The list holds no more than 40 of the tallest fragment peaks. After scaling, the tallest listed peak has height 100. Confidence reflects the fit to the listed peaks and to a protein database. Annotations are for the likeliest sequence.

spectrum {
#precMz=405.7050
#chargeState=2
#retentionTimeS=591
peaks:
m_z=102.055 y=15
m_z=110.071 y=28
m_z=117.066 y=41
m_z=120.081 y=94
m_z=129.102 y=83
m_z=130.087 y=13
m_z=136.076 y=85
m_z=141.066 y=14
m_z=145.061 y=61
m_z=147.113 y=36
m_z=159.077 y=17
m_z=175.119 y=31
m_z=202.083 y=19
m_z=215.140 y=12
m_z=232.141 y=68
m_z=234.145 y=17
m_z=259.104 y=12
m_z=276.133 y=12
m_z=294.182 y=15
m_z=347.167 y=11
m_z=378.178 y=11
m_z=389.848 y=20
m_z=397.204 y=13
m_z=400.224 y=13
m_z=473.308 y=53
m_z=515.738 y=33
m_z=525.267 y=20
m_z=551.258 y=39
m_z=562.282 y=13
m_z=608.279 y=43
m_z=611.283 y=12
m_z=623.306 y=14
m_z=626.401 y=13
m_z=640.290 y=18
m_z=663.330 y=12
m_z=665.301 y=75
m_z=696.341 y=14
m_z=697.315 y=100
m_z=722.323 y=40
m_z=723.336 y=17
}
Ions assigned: 147.113 is y1 | 234.145 is y2 | 562.282 is y5 | 663.330 is y6 | 129.102 is y1-H2O | 130.087 is y1-NH3 | 120.081 is immonium F
Peptide candidates: {"FTVDNSK": "fairly high, 90%"}
Modified residues: none; Molecular formula: C35H55N9O13; Theoretical neutral mass: 809.3919 Da; Precursor mass error: +4.3 ppm; Share of listed intensity explained: 21%; Bond coverage: 4 of 6; From protein: Ribonucleoside-diphosphate reductase (Celly_1670, F0RAT8); Location: 751-757; Species: Cellulophaga lytica; Precursor neutral mass: 809.395 Da; Order not fixed by the main ion series: V3-N5
Probable second peptide in the scan: SGGGFGDGR (2+), giving 145.061 is b2 | 175.119 is y1 | 202.083 is b3 | 232.141 is y2 | 259.104 is b4 | 347.167 is y3 | 551.258 is y5 | 608.279 is y6 | 665.301 is y7 | 722.323 is y8

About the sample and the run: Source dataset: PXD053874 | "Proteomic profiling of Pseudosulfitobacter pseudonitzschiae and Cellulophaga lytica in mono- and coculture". Organisms in this study: Cellulophaga lytica and Pseudosulfitobacter pseudonitzschiae. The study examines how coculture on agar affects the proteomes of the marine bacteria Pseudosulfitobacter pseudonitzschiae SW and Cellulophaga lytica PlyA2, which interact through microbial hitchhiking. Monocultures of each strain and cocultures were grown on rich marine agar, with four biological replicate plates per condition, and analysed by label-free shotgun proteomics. Sample conditions: material: cells from agar colonies; medium: RMAR agar (1.2% agar). Digestion enzyme: trypsin. The fragmentation method was HCD, and the measurements were made on Orbitrap Exploris 480.